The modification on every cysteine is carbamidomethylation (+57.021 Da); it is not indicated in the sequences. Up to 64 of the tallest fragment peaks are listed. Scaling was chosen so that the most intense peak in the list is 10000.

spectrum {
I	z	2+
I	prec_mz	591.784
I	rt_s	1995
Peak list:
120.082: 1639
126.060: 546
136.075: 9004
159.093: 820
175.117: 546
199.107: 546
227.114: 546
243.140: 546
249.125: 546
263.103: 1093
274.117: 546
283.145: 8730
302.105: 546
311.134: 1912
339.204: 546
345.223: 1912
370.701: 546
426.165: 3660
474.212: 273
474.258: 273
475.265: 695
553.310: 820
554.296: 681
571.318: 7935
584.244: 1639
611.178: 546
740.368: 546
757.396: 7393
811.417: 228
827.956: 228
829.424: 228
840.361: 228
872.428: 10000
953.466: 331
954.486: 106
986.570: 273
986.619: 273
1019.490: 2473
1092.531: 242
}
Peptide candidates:
  YFDWPEGLR (confidence 99%)
PTMs: none | Chemical formula: C57H75N13O15 | Theoretical neutral mass: 1181.5506 Da | Intensity explained: 85% | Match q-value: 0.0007 | Source protein: fructose-bisphosphatase (LOC101513714, A0A1S2YHZ9) | Protein positions: 273-281 | Organism: Cicer arietinum | Neutral mass: 1181.553 Da
Peak assignments: 872.428 -> y7+, 136.075 -> imm. Y, 283.145 -> a2+, 571.318 -> y5+, 757.396 -> y6+, 426.165 -> b3+, 1019.490 -> y8+, 311.134 -> b2+, 345.223 -> y3+, 120.082 -> imm. F, 263.103 -> int FD, 159.093 -> imm. W, 553.310 -> y5-H2O+, 554.296 -> y5-NH3+, 175.117 -> y1+, 740.368 -> y6-NH3+

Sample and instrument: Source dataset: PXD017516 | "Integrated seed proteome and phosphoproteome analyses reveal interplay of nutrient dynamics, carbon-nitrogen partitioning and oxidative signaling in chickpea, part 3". In terms of species, the sample is from Cicer arietinum. Protein cleavage by trypsin. The instrument used was TripleTOF 6600.